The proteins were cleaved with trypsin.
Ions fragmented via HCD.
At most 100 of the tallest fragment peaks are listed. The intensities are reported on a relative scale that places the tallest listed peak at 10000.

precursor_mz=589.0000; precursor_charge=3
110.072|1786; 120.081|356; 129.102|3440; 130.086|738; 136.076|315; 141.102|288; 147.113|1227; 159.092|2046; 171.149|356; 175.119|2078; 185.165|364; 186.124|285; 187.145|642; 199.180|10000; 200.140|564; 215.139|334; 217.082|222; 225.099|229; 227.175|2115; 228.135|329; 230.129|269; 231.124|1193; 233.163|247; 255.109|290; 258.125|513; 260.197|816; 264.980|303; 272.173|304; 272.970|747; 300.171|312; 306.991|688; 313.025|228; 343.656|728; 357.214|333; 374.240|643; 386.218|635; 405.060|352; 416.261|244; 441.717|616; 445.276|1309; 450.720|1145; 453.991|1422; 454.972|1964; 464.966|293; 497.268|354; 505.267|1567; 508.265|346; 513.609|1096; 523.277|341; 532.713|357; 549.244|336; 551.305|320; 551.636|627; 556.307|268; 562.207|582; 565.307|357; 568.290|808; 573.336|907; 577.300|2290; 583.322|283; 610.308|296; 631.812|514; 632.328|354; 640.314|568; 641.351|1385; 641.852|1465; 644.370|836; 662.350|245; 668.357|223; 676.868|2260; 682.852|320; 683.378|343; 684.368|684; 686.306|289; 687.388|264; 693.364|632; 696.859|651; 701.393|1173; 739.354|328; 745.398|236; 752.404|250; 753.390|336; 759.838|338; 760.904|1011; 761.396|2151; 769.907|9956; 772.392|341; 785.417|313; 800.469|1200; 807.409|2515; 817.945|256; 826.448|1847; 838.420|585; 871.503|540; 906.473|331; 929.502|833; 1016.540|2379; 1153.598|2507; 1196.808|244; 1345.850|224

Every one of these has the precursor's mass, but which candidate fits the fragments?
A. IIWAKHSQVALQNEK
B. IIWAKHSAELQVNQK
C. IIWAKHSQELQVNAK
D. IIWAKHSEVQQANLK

D, IIWAKHSEVQQANLK. Matched b and y ions by option: 10 for A, 10 for B, 10 for C and 17 for D.

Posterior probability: 0.90
Interpreted peaks: 199.180 (a_2), 769.907 (y_13^2), 129.102 (y_1-H2O), 1153.598 (y_10), 1016.540 (y_9), 577.300 (y_10^2), 676.868 (y_12^2), 761.396 (y_13-NH3^2), 227.175 (b_2), 159.092 (immonium W), 826.448 (y_14^2), 110.072 (immonium H), 641.852 (y_11^2 iso1), 641.351 (y_11^2), 445.276 (y_4), 147.113 (y_1), 800.469 (y_7), 701.393 (y_6), 513.609 (y_13^3), 760.904 (y_13-H2O^2), 573.336 (y_5), 929.502 (y_8), 260.197 (y_2), 568.290 (y_10-H2O^2), 130.086 (y_1-NH3), 684.368 (y_6-NH3), 374.240 (y_3), 386.218 (internal WAK), 551.636 (y_14^3 iso1), 200.140 (internal AK), 258.125 (internal WA), 523.277 (internal WAKH), 753.390 (b_13^2), 357.214 (y_3-NH3), 228.135 (internal VQ), 551.305 (y_14^3), 300.171 (internal IW), 272.173 (internal IW-CO), 583.322 (precursor-NH3^3), 230.129 (internal WA-CO), 556.307 (y_5-NH3), 225.099 (internal HS), 668.357 (y_12-NH3^2), 217.082 (internal SE)